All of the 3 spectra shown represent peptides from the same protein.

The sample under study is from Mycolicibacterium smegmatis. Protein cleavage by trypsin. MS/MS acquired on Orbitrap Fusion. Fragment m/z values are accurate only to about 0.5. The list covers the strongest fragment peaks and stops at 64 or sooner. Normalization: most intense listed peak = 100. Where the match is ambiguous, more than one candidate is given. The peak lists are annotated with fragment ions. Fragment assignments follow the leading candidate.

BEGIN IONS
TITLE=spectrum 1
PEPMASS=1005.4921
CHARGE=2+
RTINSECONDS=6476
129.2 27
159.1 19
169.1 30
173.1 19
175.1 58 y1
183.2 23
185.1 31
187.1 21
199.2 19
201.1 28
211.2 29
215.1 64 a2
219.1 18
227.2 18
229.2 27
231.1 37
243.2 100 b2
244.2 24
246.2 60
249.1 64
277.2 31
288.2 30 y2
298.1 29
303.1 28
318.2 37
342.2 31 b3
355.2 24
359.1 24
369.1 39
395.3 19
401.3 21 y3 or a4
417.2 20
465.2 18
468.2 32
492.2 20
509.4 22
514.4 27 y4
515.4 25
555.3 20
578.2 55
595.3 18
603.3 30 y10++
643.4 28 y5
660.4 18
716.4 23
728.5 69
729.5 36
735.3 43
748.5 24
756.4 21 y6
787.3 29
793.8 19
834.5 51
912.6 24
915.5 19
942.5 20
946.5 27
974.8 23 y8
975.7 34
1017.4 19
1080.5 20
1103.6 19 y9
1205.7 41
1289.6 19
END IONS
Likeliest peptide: LEVSDDM(+15.99)TESMLELLLR 98%

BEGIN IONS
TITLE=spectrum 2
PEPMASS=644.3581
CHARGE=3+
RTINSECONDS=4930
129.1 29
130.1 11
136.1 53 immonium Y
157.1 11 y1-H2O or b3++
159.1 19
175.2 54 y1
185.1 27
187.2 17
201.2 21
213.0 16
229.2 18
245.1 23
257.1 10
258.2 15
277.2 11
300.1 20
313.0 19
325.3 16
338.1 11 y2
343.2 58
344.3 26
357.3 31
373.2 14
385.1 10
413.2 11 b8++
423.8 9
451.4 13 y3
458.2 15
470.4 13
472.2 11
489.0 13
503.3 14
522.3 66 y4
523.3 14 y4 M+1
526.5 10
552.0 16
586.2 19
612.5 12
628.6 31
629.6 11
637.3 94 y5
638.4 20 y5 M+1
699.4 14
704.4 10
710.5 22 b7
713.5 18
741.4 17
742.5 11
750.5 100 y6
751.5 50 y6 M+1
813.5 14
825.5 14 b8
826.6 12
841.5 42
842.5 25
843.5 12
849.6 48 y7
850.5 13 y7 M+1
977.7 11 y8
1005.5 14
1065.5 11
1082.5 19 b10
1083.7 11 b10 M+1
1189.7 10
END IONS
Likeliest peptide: LKANALVDEQVIDALYR 98%

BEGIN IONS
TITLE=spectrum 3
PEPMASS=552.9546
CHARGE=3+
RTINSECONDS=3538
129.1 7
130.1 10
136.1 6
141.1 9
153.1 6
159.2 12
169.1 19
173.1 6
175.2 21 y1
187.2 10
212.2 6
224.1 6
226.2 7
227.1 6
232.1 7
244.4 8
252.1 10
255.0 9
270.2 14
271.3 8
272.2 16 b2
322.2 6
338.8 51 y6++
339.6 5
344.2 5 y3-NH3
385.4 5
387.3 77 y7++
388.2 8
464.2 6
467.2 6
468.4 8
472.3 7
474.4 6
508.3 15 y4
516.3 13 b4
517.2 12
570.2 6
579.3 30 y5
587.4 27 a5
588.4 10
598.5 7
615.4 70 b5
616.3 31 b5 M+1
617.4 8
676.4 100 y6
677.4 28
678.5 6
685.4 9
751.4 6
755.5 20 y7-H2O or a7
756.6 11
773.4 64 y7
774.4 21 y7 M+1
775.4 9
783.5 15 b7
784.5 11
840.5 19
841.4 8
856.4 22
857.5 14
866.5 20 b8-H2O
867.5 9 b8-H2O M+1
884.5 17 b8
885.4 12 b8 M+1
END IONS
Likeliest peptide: DRPFVPATPPAFGER 99%

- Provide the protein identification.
  Polyphosphate kinase (ppk, A0QUZ3).

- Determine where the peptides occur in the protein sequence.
  LEVSDDMTESMLELLLR (315-331), DRPFVPATPPAFGER (365-379), LKANALVDEQVIDALYR (589-605).

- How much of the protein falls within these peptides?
  Sequence coverage: 49/736 residues, 7%.